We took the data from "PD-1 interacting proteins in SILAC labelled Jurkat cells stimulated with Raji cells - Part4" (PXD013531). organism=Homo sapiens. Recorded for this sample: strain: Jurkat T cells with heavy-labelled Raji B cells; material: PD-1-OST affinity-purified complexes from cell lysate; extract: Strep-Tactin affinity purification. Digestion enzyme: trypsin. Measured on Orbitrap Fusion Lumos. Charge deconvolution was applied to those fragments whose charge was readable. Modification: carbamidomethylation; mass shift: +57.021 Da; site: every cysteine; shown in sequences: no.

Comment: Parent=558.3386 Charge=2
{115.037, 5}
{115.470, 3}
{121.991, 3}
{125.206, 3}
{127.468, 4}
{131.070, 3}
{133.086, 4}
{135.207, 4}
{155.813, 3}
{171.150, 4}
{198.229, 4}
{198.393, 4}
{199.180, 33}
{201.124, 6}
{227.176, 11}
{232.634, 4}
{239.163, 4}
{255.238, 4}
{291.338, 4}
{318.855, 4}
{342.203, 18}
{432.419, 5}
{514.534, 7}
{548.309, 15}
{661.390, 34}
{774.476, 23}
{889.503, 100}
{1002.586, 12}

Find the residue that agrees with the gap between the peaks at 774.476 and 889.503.
With a residue mass of 115.027, aspartate (D) matches the gap of 115.027.

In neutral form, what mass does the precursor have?
Computed: 1114.663 Da. Method: (m/z − 1.00728) × 2.

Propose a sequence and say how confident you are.
LLDILSYLR(+10.01)
P(correct): 0.95

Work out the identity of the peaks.
548.309 [y4+], 661.390 [y5+], 774.476 [y6+], 889.503 [y7+], 1002.586 [y8+], 227.176 [b2+], 342.203 [b3+], 199.180 [a2+], 201.124 [internal LS]

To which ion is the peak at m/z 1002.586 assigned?
That peak, m/z 1002.586, is y8+: the last 8 residues (LDILSYLR), charge 1+.

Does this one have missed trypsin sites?
Zero.